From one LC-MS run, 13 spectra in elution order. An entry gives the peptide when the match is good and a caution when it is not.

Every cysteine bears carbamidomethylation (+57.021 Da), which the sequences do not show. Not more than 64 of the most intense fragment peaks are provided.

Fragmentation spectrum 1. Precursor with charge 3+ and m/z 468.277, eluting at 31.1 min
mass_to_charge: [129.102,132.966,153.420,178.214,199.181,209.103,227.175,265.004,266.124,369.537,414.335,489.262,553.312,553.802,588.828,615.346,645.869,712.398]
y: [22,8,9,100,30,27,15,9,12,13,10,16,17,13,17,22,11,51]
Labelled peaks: {"y_4": 615.35, "y_5 +P": 712.40, "y_8²⁺ +HQK": 553.31, "y_9²⁺ +A": 588.83, "b_2 +LL": 227.18, "y_1-H2O": 129.10, "a_2": 199.18}
Sequence: LLAHQKPPK(gg)EK, probability 0.85
Matched intensity: 43%; Backbone bonds with an ion: 4 of 10; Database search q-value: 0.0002; Neutral mass: 1401.809 Da; Residues the ladder does not order: H4-K6, P8-K11

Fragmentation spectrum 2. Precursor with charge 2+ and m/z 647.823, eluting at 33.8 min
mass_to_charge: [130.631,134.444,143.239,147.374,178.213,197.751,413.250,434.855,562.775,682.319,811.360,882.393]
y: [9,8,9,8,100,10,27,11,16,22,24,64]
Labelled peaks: {"y_6": 682.32, "y_7 +E": 811.36, "y_8 +A": 882.39, "y_9²⁺ +K(gg)": 562.78, "b_3 +VAK(gg)": 413.25}
Sequence: VAK(gg)AEEGASYR, probability 0.90
Matched intensity: 50%; Backbone bonds with an ion: 4 of 10; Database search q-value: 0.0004; Neutral mass: 1293.631 Da; Residues the ladder does not order: V1-A2, E6-R11

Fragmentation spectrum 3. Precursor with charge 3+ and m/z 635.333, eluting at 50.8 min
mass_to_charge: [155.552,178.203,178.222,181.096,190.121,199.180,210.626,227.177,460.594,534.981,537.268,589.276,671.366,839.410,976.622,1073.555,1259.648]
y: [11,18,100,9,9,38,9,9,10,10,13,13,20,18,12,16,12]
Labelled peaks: {"y_6": 671.37, "y_8 +CK(gg)": 1073.56, "y_8²⁺": 537.27, "y_10 +SV": 1259.65, "y_14²⁺": 839.41, "b_2 +LI": 227.18, "a_2": 199.18, "internal SVCK(gg)": 589.28}
Sequence: LISETTSVCK(gg)PEQVAK, probability 0.90
Matched intensity: 42%; Backbone bonds with an ion: 4 of 15; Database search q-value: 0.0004; Neutral mass: 1902.977 Da; Residues the ladder does not order: S3-T6, S7-V8, C9-K10, P11-K16

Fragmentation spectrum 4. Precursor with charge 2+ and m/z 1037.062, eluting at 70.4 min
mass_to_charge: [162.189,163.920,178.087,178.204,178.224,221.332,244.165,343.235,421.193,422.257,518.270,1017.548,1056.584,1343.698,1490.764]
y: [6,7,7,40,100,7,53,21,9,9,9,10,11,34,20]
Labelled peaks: {"y_2 +PK": 244.17, "y_3 +V": 343.24, "y_9": 1056.58, "y_12 +GTE": 1343.70, "y_13 +F": 1490.76, "b_8": 1017.55, "internal QK(gg)F": 518.27}
Sequence: LVQK(gg)FGTEWAQNTIVPK, probability 0.90
Matched intensity: 46%; Backbone bonds with an ion: 5 of 16; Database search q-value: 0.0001; Neutral mass: 2072.109 Da; Residues the ladder does not order: L1-K4, G6-E8, W9-I14, P16-K17

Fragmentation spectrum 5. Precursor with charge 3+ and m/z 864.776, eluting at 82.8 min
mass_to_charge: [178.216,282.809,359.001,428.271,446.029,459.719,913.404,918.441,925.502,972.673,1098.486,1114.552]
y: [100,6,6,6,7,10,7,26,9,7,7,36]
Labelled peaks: {"y_8": 918.44, "y_8²⁺": 459.72, "y_10 +PV": 1114.55, "b_7": 925.50}
Sequence: NLNK(gg)IIDINYYPVPEACLSNK, probability 0.60
Neutral mass: 2591.306 Da

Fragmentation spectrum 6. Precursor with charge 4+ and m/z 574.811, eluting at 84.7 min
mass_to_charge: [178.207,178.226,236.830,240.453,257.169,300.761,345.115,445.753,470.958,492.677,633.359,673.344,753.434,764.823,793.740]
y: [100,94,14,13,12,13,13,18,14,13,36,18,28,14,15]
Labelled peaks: {"y_7": 753.43, "y_8²⁺ +H": 445.75, "y_11²⁺ +VYL": 633.36, "b_5": 673.34}
Sequence: FFHQLMAGVVYLHGIGITHR, probability 0.60
Neutral mass: 2295.215 Da

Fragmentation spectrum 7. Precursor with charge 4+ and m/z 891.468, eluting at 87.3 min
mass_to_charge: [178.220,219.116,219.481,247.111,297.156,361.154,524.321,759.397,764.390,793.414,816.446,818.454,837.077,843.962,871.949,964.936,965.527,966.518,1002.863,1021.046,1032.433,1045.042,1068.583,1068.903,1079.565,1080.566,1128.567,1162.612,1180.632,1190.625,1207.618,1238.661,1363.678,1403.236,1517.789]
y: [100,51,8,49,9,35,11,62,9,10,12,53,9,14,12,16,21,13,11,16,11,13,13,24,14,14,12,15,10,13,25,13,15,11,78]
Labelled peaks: {"y_7": 818.45, "y_8 +F": 965.53, "y_9 +N": 1079.57, "y_10 +Q": 1207.62, "y_14": 1517.79, "y_14²⁺": 759.40, "y_18²⁺": 1021.05, "b_2 +M(ox)V": 247.11, "b_3 +N": 361.15, "y_19-H2O²⁺": 1068.58, "y_21-H2O²⁺": 1180.63, "b_3-CH4SO": 297.16, "a_2": 219.12, "internal LPAK(gg)": 524.32, "y_9 iso1": 1080.57}
Sequence: M(ox)VNPTTVLESPHSLPAK(gg)LPGGVQNFPQFSALR, probability 0.90
Matched intensity: 58%; Backbone bonds with an ion: 8 of 31; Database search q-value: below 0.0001; Neutral mass: 3561.843 Da; Residues the ladder does not order: M1-V2, P4-L14, P15-L18, P19-V22, P26-R32

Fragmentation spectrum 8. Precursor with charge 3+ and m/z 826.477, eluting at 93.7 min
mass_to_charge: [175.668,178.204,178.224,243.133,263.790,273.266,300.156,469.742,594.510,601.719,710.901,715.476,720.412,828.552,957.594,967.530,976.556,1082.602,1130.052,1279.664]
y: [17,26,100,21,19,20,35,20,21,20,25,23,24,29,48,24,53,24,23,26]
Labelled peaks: {"y_7": 715.48, "y_8 +L": 828.55, "y_9 +E": 957.59, "y_17²⁺": 976.56, "b_3 +LGE": 300.16, "b_7": 720.41, "y_17-H2O²⁺": 967.53}
Sequence: LGELLGHPSFQVK(gg)ELALSALLK, probability 0.90
Matched intensity: 39%; Backbone bonds with an ion: 6 of 21; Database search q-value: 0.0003; Neutral mass: 2476.409 Da; Residues the ladder does not order: L1-E3, G6-H7, P8-K13, A16-K22

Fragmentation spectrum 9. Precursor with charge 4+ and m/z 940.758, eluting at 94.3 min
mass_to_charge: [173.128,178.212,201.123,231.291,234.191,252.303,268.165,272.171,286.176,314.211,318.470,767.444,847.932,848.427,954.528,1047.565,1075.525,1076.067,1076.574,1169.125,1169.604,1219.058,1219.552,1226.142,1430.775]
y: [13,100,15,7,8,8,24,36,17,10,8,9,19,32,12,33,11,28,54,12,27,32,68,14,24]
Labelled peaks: {"y_19²⁺": 1047.57, "y_20²⁺ +G": 1076.07, "y_21²⁺ +W": 1169.13, "y_26²⁺": 1430.78, "b_2 +SL": 201.12, "b_3 +L": 314.21, "a_2": 173.13, "internal TLA-H2O": 268.17, "internal TLA": 286.18, "y_20²⁺ iso1": 1076.57}
Sequence: SLLETNEIPSLILWGPPGCGKTTLAHIIASNSK(gg)K, probability 0.30 / SLLETNEIPSLILWGPPGCGK(gg)TTLAHIIASNSKK, probability 0.25
The site of the modification is ambiguous.
Neutral mass: 3759.003 Da

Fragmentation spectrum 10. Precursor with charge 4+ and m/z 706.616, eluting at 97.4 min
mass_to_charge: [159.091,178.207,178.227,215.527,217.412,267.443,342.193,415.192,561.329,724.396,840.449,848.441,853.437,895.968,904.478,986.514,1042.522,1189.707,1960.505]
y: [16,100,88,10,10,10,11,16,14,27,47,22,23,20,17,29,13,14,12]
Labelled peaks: {"y_5": 561.33, "y_14²⁺": 840.45, "y_15²⁺ +Q": 904.48, "b_3 +DGK(gg)": 415.19, "b_6 +PVI": 724.40, "b_7 +E": 853.44, "y_15-NH3²⁺": 895.97}
Sequence: DGK(gg)PVIEYQEEELLDKVYSSVLR, probability 0.90
Matched intensity: 33%; Backbone bonds with an ion: 6 of 22; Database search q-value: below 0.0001; Neutral mass: 2822.435 Da; Residues the ladder does not order: D1-K3, P4-I6, E10-Y18, S19-R23

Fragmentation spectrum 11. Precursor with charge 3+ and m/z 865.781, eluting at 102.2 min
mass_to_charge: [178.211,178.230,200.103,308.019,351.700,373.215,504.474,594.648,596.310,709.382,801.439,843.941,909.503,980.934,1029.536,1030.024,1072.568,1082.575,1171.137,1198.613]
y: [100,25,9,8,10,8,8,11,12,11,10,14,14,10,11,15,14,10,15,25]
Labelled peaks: {"y_4": 596.31, "y_5 +L": 709.38, "y_7 +SI": 909.50, "y_8 +Y": 1072.57, "y_16²⁺": 1029.54, "y_20²⁺": 1198.61, "b_2 +AQ": 200.10}
Sequence: AQGPLAMLQHFDTIYSILHHFR, probability 0.90
Matched intensity: 28%; Backbone bonds with an ion: 6 of 21; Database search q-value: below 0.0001; Neutral mass: 2594.321 Da; Residues the ladder does not order: A1-Q2, G3-A6, M7-I14, S16-I17, H19-R22

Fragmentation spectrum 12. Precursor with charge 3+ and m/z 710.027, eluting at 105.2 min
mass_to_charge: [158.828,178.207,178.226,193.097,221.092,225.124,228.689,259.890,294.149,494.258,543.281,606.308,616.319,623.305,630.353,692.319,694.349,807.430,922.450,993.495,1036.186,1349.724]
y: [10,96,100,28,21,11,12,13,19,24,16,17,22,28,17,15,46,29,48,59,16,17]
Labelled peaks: {"y_2 +M(ox)K": 294.15, "y_4 +SI": 494.26, "y_5 +E": 623.31, "y_6 +A": 694.35, "y_7 +L": 807.43, "y_8 +D": 922.45, "y_9 +A": 993.50, "y_13": 1349.72, "b_2 +GY": 221.09, "a_2": 193.10}
Sequence: GYTSWAIGLSVADLAESIM(ox)K, probability 0.90
Matched intensity: 48%; Backbone bonds with an ion: 9 of 19; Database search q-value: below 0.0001; Neutral mass: 2127.059 Da; Residues the ladder does not order: G1-Y2, T3-I7, G8-V11, S17-I18, M19-K20

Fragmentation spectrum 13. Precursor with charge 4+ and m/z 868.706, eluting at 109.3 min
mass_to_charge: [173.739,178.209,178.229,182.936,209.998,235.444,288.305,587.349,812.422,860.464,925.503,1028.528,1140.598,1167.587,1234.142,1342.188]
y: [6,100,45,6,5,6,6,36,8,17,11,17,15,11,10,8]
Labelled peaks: {"y_4": 587.35, "y_6 +CL": 860.46, "y_16²⁺": 1028.53, "b_7": 812.42, "b_8 +L": 925.50, "b_10 +SQ": 1140.60}
Sequence: GRDLEQILSQYITFVKPAFEEFCLPTK(gg)K, probability 0.60
Neutral mass: 3470.795 Da

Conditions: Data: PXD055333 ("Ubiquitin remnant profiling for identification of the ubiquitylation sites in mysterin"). Sample species: Homo sapiens. The sample: strain: HEK293T; material: cells; genotype: mysterin RING finger mutant (H4014N) overexpression; extract: K-ε-GG ubiquitin remnant peptide enrichment. Enzyme used for proteolysis: trypsin. MS instrument: Orbitrap Fusion Lumos | fragmentation: HCD.